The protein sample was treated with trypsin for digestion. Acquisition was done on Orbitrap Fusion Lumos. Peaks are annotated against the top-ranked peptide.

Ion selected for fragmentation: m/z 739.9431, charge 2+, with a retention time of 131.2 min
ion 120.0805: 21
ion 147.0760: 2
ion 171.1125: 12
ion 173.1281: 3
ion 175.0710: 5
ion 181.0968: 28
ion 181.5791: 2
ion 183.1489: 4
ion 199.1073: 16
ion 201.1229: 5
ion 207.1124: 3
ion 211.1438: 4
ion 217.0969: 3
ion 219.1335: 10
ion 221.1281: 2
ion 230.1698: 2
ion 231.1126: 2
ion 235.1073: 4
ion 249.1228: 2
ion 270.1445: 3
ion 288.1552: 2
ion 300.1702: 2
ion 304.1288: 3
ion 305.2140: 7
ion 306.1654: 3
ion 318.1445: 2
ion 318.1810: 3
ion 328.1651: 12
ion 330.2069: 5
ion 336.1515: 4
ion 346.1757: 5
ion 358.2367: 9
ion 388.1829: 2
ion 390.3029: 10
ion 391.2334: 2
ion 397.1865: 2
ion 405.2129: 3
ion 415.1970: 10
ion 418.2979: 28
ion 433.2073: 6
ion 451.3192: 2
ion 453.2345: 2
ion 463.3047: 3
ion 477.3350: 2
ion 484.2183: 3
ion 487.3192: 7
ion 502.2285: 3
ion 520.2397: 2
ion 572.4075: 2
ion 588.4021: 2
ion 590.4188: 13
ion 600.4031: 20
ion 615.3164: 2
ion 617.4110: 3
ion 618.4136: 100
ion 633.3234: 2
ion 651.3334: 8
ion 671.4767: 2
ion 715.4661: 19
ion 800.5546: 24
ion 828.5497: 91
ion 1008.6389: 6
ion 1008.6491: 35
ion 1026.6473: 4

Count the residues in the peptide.
Number of residues: 11.

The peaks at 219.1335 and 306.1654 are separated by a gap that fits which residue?
The separation is 87.0319, consistent with serine (S) at residue mass 87.0320.

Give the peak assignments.
120.0805 → imm(F)
147.0760 → internal SS-CO
171.1125 → internal PT-CO
175.0710 → internal SS
181.0968 → internal PT-H2O
183.1489 → internal LP-CO
199.1073 → internal PT
201.1229 → y2-H2O
207.1124 → internal FS-CO
211.1438 → internal LP
217.0969 → internal FS-H2O
219.1335 → y2
221.1281 → internal TF-CO
231.1126 → internal TF-H2O
235.1073 → internal FS
249.1228 → internal TF
288.1552 → y3-H2O
305.2140 → cleaved tag
306.1654 → y3
328.1651 → internal PTF-H2O
346.1757 → internal PTF
390.3029 → a1
418.2979 → b1
433.2073 → internal PTFS
453.2345 → y4
477.3350 → a2
487.3192 → b2-H2O
520.2397 → internal PTFSS
590.4188 → a3
600.4031 → b3-H2O
618.4136 → b3
633.3234 → y6-H2O
651.3334 → y6
715.4661 → b4
800.5546 → a5
828.5497 → b5
1008.6389 → b7-H2O
1026.6473 → b7

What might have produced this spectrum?
(tmtpro)-ISLPLPTFSSL (99%)

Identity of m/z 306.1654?
The ion observed at m/z 306.1654 is y3. It represents the last 3 residues (SSL), charge 1+.

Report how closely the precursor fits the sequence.
The theoretical m/z is 739.9431, which gives an error of 0.0 ppm.

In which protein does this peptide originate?
Vimentin (Vim, P20152), residues 411 to 421.

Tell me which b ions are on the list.
b1, b3, b4, b5 and b7.